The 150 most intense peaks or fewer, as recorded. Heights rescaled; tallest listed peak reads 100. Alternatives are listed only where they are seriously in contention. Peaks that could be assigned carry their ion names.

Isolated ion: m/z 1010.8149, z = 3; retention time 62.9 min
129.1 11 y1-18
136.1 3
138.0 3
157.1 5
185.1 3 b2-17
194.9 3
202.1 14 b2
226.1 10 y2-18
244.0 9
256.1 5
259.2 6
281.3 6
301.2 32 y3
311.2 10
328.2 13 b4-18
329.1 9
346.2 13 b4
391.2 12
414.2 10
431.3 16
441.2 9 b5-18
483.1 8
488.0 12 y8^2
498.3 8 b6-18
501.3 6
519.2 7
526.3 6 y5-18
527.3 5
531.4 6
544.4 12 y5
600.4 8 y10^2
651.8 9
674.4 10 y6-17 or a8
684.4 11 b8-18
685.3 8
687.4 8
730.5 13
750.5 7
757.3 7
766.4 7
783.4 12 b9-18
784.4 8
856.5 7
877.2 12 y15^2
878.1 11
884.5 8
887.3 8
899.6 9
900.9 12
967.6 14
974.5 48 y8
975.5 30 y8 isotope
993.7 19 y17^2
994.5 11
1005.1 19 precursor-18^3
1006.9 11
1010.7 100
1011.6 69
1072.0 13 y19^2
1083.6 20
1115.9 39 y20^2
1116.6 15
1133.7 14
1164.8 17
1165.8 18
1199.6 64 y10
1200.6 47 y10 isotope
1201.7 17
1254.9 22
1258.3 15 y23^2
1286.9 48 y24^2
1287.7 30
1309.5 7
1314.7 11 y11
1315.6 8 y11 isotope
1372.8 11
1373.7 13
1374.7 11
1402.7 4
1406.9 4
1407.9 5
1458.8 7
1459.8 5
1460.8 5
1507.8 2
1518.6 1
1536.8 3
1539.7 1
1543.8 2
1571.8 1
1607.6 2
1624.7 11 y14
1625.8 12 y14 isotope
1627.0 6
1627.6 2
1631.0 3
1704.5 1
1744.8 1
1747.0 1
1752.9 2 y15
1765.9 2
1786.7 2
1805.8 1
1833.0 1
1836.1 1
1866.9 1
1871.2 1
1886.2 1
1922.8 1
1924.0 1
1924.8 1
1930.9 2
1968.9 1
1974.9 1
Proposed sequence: SNSGLGGEVSGVM[+15.9949]SKPNVDPQPWFQDGPK, firm, 98%
Elemental formula: C131H200N36O45S; Theoretical neutral mass: 3029.4189 Da; Mass error: +1.3 ppm; Share of listed intensity explained: 45%; Bond coverage: 14 of 28; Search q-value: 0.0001; Residues the ladder does not order: S1-N2, S3-G4, G7-V9, G11-V12, M13-S14, P16-V18, P20-Q21, P22-F24, Q25-D26, G27-K29

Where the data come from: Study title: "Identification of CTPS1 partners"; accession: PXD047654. The sample was sourced from Homo sapiens. Conditions of this sample: strain: HEK293T; material: cells; extract: GFP-Trap immunoprecipitate, on-bead tryptic digest. Protein digestion was performed with trypsin. Mass spectrometer Orbitrap Fusion, fragmentation HCD. Fragment masses are of low resolution, good to about 0.5 m/z.